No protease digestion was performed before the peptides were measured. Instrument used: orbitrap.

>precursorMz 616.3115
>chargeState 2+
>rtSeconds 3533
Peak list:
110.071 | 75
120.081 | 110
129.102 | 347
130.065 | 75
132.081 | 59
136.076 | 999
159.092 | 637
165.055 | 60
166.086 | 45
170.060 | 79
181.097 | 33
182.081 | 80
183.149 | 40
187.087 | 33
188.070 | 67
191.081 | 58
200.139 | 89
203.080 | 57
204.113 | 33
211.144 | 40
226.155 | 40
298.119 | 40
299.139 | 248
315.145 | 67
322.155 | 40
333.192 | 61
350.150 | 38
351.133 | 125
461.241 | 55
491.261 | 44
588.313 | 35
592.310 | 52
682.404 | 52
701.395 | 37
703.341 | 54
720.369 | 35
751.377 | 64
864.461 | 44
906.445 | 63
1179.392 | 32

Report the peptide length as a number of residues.
A total of 9 residues.

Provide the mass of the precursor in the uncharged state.
In daltons, 1230.608, from (m/z − 1.00728) × 2.

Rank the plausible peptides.
1) LPKQYAYWY: 0.98

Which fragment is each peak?
imm. Y	136.08
imm. W	159.09
y1	182.08
int(PKQYAY)	751.38
b7	864.46
b2	211.14
a2	183.15
int(PK)	226.16
y2-H2O	350.15
b6	701.40
int(PKQYA)	588.31
Further peaks fit a co-eluting peptide: YYWQTSAKW/2 at m/z 616.79, with y2 333.19, y4 491.26, y5 592.31, y6 720.37, y7 906.45